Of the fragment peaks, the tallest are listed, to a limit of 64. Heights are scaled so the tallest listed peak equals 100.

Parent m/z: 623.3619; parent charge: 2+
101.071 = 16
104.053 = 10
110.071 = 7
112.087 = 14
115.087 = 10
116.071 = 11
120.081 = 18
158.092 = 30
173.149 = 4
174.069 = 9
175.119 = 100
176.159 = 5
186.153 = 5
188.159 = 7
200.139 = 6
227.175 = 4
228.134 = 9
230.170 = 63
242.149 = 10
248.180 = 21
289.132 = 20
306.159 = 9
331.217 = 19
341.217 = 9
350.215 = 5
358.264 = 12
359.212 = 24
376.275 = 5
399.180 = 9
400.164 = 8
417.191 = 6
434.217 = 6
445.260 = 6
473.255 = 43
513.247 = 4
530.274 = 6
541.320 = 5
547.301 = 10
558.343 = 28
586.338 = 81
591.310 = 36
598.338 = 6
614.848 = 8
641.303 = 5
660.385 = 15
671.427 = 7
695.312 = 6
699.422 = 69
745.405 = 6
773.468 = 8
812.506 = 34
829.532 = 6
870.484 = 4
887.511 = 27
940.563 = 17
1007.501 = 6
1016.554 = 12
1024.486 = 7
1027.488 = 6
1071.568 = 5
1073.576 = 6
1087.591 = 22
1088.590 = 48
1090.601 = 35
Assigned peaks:
- immonium Q, 101.07
- immonium M, 104.05
- immonium R-NH3, 112.09
- y1-NH3, 158.09
- y1, 175.12
- int NI-CO, 200.14
- int II, 227.18
- int NI, 228.13
- intact tag, 230.17
- int LQ, 242.15
- y2-NH3, 289.13
- y2, 306.16
- a1, 331.22
- int NII, 341.22
- b1, 359.21
- y3-NH3, 417.19
- y3, 434.22
- a2, 445.26
- b2, 473.26
- y4-NH3, 530.27
- y4, 547.30
- a3, 558.34
- b3, 586.34
- precursor-NH3++, 614.85
- y5, 660.39
- a4, 671.43
- b4, 699.42
- y6, 773.47
- b5, 812.51
- y7-NH3, 870.48
- y7, 887.51
- b6, 940.56
Peptide: [TMT6plex]-ENIILQMR (99%)
Mods: a TMT 6/10/11-plex tag on the N-terminus | Formula: C51[13C]4H97N14[15N]O15S | Cleavages seen: 7 of 7 | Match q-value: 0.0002 | Organism: Mus musculus | Precursor neutral mass: 1244.709 Da | Residues the ladder does not order: none

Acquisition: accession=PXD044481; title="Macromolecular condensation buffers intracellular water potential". Sampled organism(s): Mus musculus. Lysis in urea, Lys-C/trypsin digestion, TMT10plex labelling, pooled, basic pH reverse-phase fractionation into 18 fractions, nanoLC-MS/MS on Q Exactive Plus, data-dependent acquisition. Enzyme used for proteolysis: trypsin. Peptide fragmentation: HCD.